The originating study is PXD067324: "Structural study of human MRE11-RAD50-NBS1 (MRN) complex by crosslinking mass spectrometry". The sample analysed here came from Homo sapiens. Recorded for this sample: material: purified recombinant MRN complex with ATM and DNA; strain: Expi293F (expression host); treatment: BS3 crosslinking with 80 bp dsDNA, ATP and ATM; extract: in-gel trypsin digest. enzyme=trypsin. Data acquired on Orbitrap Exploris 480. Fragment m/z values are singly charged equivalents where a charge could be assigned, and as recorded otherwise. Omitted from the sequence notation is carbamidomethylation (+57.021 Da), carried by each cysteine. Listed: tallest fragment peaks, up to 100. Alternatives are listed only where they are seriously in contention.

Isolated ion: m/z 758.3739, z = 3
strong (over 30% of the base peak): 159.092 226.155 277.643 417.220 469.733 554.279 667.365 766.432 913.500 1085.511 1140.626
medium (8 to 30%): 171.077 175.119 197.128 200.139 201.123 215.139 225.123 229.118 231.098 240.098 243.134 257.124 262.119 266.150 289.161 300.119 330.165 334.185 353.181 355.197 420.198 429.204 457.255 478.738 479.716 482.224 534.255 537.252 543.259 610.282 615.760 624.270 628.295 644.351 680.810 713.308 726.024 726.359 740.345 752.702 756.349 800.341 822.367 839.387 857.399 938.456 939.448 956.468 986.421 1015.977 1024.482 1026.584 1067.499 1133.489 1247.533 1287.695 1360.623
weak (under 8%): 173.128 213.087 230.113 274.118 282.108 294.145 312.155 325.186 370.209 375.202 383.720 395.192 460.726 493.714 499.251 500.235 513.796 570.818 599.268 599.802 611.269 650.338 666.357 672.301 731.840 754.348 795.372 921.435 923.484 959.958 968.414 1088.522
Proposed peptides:
#1 PKEDENSWFNLFVIHQNR (near certain)
Modified residues: none | Elemental formula: C103H149N29O30 | Mass error: -1.2 ppm | Share of listed intensity explained: 62% | From protein: Double-strand break repair protein MRE11 (MRE11, P49959) | Protein's organism: Homo sapiens | Residues the ladder does not order: D4-E5
Annotated peaks: y5 (667.365), y7 (913.500), y6 (766.432), y4 (554.279), W immonium (159.092), b2 (226.155), y3 (417.220), y9 (1140.626), y4^2+ (277.643), y8 (1026.584), y16^2+ (1024.482), y10 (1287.695), b8 (986.421), y1 (175.119), parent-NH3^3+ (752.702), b10^2+ (624.270), b10 (1247.533), b7 (800.341), y17^3+ isotope (726.359), y5^2+ (334.185), internal-FN (262.119), y7^2+ (457.255), y2 (289.161), b11^2+ (680.810), b3 (355.197), b9 (1133.489), b11 (1360.623), y17^3+ (726.024), y10^2+ (644.351), y4-NH3 (537.252), b10-NH3^2+ (615.760), b6 (713.308), y16-NH3^2+ (1015.977), y6^2+ (383.720), y15^2+ (959.958), b5 (599.268), y5-NH3 (650.338), b8-H2O (968.414), y8^2+ (513.796), y6-NH3^2+ (375.202), b11-NH3^2+ (672.301), internal-SW (274.118), b8^2+ (493.714), b12^2+ (754.348), b13-NH3^2+ (795.372), y17^2+ (1088.522), y9^2+ (570.818)